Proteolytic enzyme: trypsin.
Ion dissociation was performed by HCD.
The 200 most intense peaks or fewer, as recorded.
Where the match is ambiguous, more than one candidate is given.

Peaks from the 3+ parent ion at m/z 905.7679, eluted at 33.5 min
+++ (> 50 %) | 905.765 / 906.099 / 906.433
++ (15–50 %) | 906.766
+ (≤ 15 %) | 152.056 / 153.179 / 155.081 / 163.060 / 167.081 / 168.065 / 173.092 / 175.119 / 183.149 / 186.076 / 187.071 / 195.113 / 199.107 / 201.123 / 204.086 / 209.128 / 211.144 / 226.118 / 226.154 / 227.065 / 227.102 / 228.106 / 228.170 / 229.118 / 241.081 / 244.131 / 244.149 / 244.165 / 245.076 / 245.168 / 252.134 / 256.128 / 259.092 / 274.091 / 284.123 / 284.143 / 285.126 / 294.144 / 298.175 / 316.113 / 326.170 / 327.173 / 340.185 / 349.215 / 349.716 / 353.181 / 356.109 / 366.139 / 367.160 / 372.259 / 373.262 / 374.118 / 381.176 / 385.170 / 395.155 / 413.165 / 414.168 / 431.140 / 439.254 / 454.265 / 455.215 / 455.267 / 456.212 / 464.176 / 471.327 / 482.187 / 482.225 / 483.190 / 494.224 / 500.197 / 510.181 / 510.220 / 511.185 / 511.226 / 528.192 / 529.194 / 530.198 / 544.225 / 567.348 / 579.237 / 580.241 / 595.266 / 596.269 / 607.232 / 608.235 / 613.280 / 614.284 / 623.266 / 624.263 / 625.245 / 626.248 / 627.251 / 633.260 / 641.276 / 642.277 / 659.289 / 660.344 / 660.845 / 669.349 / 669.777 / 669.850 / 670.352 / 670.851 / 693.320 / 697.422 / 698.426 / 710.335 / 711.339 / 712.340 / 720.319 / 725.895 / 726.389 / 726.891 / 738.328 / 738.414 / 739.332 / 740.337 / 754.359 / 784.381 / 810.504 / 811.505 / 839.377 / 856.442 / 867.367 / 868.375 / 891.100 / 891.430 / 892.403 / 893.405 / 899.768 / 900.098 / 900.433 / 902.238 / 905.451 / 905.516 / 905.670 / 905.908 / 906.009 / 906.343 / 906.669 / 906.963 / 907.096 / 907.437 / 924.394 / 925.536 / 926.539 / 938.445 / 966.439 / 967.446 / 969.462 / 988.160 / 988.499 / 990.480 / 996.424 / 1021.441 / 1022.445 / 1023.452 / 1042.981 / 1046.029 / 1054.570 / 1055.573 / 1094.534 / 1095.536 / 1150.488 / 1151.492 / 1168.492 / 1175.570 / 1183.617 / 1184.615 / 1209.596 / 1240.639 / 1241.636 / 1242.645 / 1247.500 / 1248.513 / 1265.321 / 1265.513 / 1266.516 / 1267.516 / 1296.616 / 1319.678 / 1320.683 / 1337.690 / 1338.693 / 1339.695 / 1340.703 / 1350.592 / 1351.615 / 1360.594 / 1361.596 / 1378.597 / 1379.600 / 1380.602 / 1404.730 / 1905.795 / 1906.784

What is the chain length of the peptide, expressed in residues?
The peptide is 25 residues long.

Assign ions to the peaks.
m/z 906.099: precursor+++ M+1
m/z 905.765: precursor+++
m/z 906.433: precursor+++ M+2
m/z 906.766: precursor+++ M+3
m/z 528.192: PGEED internal
m/z 1265.513: b12
m/z 738.328: b7
m/z 1337.690: y12
m/z 669.349: y12++
m/z 669.850: y12++ M+1
m/z 1266.516: b12 M+1
m/z 1338.693: y12 M+1
m/z 625.245: b6
m/z 697.422: y6
m/z 244.165: y2
m/z 284.123: PGE internal
m/z 413.165: PGEE internal
m/z 1378.597: b13
m/z 227.102: PE internal
m/z 326.170: DLP internal
m/z 710.335: a7
m/z 155.081: PG internal
m/z 739.332: b7 M+1
m/z 641.276: PGEEDL internal
m/z 1379.600: b13 M+1
m/z 1021.441: b10
m/z 529.194: PGEED internal M+1
m/z 1240.639: y11
m/z 670.352: y12++ M+2
m/z 454.265: y8-H2O++
m/z 372.259: y3
m/z 626.248: b6 M+1
m/z 698.426: y6 M+1
m/z 1267.516: b12 M+2
m/z 228.170: VK internal
m/z 226.154: y2-H2O
m/z 381.176: b4
m/z 510.220: b5
m/z 892.403: b9
m/z 810.504: y7
m/z 1339.695: y12 M+2
m/z 1241.636: y11 M+1
m/z 1054.570: y9
m/z 711.339: a7 M+1
m/z 925.536: y8
m/z 1022.445: b10 M+1
m/z 245.076: ED internal
m/z 1094.534: y20-H2O++
m/z 1150.488: b11
m/z 642.277: PGEEDL internal M+1
m/z 471.327: y4
m/z 811.505: y7 M+1
m/z 607.232: b6-H2O
m/z 199.107: PE-CO internal
m/z 201.123: DL-CO internal
m/z 356.109: EED-H2O internal
m/z 660.344: y12-H2O++
m/z 414.168: PGEE internal M+1
m/z 725.895: y13++
m/z 340.185: LPE internal
m/z 511.226: b5 M+1
m/z 227.065: ED-H2O internal
m/z 1055.573: y9 M+1
m/z 1380.602: b13 M+2
m/z 1183.617: y10
m/z 245.168: y2 M+1
m/z 187.071: GE internal
m/z 183.149: LP-CO internal
m/z 740.337: b7 M+2
m/z 241.081: EE-H2O internal
m/z 431.140: GEED internal
m/z 1360.594: b13-H2O
m/z 374.118: EED internal
m/z 285.126: PGE internal M+1
m/z 926.539: y8 M+1
m/z 720.319: b7-H2O
m/z 1151.492: b11 M+1
m/z 893.405: b9 M+1
m/z 1248.513: b12-H2O M+1
m/z 316.113: GEE internal
m/z 900.098: precursor-H2O+++ M+1
m/z 899.768: precursor-H2O+++
m/z 1905.795: b18
m/z 259.092: EE internal
m/z 1184.615: y10 M+1
m/z 349.215: y6++
m/z 712.340: a7 M+2
m/z 1247.500: b12-H2O
m/z 1242.645: y11 M+2
m/z 373.262: y3 M+1
m/z 211.144: LP internal
m/z 627.251: b6 M+2
m/z 1023.452: b10 M+2
m/z 530.198: PGEED internal M+2
m/z 1361.596: b13-H2O M+1
m/z 1340.703: y12 M+3
m/z 327.173: DLP internal M+1
m/z 660.845: y12-H2O++ M+1
m/z 608.235: b6-H2O M+1
m/z 252.134: b3
m/z 900.433: precursor-H2O+++ M+2
m/z 1319.678: y12-H2O
m/z 482.225: a5
m/z 353.181: a4
m/z 228.106: PE internal M+1
m/z 455.215: EDLP internal
m/z 439.254: LPEV internal
m/z 1906.784: b18 M+1
m/z 670.851: y12++ M+3
m/z 1046.029: y19++
m/z 349.716: y6++ M+1
m/z 229.118: DL internal
m/z 1320.683: y12-H2O M+1
m/z 195.113: b2

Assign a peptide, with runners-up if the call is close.
PPGEEDLPGEEDLPGEEDLPEVKPK 99%

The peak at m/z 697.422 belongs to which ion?
m/z: 697.422 | Ion: y6 | Description: the last 6 residues (PEVKPK), charge 1+